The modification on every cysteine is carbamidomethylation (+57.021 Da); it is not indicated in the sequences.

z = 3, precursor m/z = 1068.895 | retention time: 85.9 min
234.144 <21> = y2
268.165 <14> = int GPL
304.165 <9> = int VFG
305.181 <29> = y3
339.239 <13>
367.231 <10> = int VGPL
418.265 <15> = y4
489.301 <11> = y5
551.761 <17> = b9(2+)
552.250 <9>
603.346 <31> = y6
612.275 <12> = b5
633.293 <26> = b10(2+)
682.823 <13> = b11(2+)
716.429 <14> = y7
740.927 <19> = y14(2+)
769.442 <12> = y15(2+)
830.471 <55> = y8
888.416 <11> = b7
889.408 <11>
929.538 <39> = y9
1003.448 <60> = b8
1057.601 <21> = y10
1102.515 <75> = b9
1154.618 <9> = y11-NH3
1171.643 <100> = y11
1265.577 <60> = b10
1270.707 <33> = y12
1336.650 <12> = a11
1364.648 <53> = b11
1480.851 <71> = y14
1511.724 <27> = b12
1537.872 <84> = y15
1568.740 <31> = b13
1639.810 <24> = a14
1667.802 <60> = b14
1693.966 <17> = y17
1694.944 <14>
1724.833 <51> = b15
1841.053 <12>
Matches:
* NPREDYLDVYVFGVGPLVNQVNINALASK | 0.99
Mods: none
Calculated mass: 3203.6615 Da
Backbone bonds with an ion: 21 of 28
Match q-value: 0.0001
From protein: Complement factor B (CFB, P00751)
Residues: 417-445
Order taken from the database: N1-D5, Y6-L7, P16-L17, S28-K29

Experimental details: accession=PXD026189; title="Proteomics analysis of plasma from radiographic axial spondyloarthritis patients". Sample origin: Homo sapiens. Recorded for this sample: material: depleted plasma; time: baseline; treatment: none (pre-treatment); clinical group: axial spondyloarthritis, non-responder. Digested with trypsin. Mass spectrometer: Q Exactive HF.